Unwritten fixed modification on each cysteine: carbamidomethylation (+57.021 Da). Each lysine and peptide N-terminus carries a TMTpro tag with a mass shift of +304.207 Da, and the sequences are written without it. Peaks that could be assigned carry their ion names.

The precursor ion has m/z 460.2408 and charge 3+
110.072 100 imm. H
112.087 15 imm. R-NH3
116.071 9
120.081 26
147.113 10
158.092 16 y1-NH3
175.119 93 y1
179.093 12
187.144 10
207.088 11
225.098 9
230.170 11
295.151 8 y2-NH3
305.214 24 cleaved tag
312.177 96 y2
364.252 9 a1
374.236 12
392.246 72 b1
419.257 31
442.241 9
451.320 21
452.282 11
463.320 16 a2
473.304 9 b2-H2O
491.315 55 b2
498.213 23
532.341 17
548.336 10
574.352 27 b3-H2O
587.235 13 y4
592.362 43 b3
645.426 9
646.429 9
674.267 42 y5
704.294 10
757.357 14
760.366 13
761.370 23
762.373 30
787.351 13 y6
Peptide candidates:
* SVTLSCDHR - 0.99
Mods: only the fixed ones
Elemental formula: C50[13C]7H96N16[15N]2O19S
Precursor mass error: +0.7 ppm
Explained intensity: 66%
Bonds covered: 7 of 8
Taxon: Homo sapiens
Precursor neutral mass: 1377.701 Da
Peptide ends: one end was not made by the enzyme

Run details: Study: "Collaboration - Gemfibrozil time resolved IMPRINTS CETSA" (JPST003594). The sample analysed here came from Homo sapiens. Recorded for this sample: strain: PC3; fraction: 7. For digestion, trypsin was used. Instrument used: Q Exactive. Fragmentation used: HCD.